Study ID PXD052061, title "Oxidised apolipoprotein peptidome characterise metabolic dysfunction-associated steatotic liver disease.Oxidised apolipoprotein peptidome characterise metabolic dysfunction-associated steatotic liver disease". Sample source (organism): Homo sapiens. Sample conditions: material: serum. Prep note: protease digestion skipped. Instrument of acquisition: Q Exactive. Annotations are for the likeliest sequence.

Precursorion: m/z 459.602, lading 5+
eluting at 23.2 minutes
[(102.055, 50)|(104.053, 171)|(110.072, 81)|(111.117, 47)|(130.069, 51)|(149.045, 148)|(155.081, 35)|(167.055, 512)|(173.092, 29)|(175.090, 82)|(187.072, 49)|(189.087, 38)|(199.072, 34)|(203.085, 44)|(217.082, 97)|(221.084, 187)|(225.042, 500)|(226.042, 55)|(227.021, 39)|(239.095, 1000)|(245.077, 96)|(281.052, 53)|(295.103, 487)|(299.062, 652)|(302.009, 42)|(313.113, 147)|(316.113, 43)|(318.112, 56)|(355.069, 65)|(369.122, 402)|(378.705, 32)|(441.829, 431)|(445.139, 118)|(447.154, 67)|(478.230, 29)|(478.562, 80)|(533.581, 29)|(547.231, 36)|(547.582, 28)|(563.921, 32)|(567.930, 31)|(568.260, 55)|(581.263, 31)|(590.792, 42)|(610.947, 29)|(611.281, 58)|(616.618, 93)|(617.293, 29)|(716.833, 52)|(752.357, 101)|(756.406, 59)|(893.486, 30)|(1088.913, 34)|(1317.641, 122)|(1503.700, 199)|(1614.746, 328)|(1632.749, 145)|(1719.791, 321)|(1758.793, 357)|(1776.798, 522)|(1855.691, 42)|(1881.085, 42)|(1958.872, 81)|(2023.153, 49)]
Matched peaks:
m/z 756.406: y7
m/z 378.705: y7^2
m/z 893.486: y8
m/z 590.792: y11^2
m/z 1317.641: y12
m/z 716.833: y13^2
m/z 478.230: y13^3
m/z 1503.700: y14
m/z 752.357: y14^2
m/z 1632.749: y15
m/z 1719.791: y16
m/z 1776.798: y17
m/z 616.618: y18^3
m/z 203.085: b2
m/z 318.112: b3
m/z 447.154: b4
m/z 1614.746: y15-H2O
m/z 1758.793: y17-H2O
m/z 1958.872: y19-H2O
m/z 175.090: a2
m/z 316.113: internal ADE
m/z 102.055: immonium E
m/z 104.053: immonium M
m/z 110.072: immonium H
Leading candidate: MADEAGSEADHEGTHSTKRGHA (0.99)
Modifications: none
Share of listed intensity explained: 34%
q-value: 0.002
Stretches of unproven order: M1-A2, E12-T14, S16-A22